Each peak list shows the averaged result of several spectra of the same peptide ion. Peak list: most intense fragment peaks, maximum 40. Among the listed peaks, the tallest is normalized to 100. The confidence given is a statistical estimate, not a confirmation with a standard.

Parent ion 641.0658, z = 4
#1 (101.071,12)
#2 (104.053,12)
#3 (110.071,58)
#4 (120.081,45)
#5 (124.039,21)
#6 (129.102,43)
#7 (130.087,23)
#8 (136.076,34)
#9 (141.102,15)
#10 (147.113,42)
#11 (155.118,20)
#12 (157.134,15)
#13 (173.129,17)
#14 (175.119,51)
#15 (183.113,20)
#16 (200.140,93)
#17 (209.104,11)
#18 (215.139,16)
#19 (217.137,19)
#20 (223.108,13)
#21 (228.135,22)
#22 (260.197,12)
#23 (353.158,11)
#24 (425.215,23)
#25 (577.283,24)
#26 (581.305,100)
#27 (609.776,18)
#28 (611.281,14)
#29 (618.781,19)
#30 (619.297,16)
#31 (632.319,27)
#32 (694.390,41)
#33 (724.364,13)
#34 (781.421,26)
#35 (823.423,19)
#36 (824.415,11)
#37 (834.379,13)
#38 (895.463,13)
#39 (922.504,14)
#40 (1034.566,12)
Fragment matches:
- 175.119: y1+
- 425.215: y3+
- 581.305: y5+
- 694.390: y6+
- 781.421: y7+
- 228.135: b2+
- 834.379: b16++
- 1034.566: y10-CH4SO+
- 200.140: a2+
- 209.104: internal AH
- 215.139: internal TI
- 104.053: Imm-M
- 110.071: Imm-H
- 136.076: Imm-Y
Proposed peptides:
* NIGDAHTIGTRPDN[Deamidated]GM[Oxidation]LSLGVSYR, 85%
* something unlisted, 15%
From protein: Outer membrane protein A (ompA, P0A910); Taxon: Escherichia coli

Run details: The sample is from Escherichia coli. Fragmentation mode: HCD.